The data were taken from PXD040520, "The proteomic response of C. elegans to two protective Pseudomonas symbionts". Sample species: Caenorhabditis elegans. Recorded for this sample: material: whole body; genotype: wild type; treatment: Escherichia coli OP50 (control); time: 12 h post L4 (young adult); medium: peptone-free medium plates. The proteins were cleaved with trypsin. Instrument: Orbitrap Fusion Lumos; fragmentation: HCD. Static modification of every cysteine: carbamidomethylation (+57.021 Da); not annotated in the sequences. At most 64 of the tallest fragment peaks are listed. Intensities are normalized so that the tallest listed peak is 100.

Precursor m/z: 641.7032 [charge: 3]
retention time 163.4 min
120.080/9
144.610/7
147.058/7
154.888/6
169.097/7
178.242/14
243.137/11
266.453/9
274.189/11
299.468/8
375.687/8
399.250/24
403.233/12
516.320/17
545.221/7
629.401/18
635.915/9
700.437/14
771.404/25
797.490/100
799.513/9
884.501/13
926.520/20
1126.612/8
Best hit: FGPNELILLEPALLEVR, high
Mods: none | Chemical formula: C90H147N21O25 | Theoretical neutral mass: 1922.0877 Da | Precursor error: +0.0 ppm | Cleavages seen: 9 of 16 | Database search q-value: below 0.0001 | Observed mass: 1922.088 Da
Annotation: 120.080 [immonium F], 169.097 [int(PA)], 243.137 [int(EL)], 274.189 [y2], 399.250 [y7^2], 403.233 [y3], 516.320 [y4], 629.401 [y5], 700.437 [y6], 771.404 [b7], 797.490 [y7], 884.501 [b8], 926.520 [y8], 1126.612 [b10]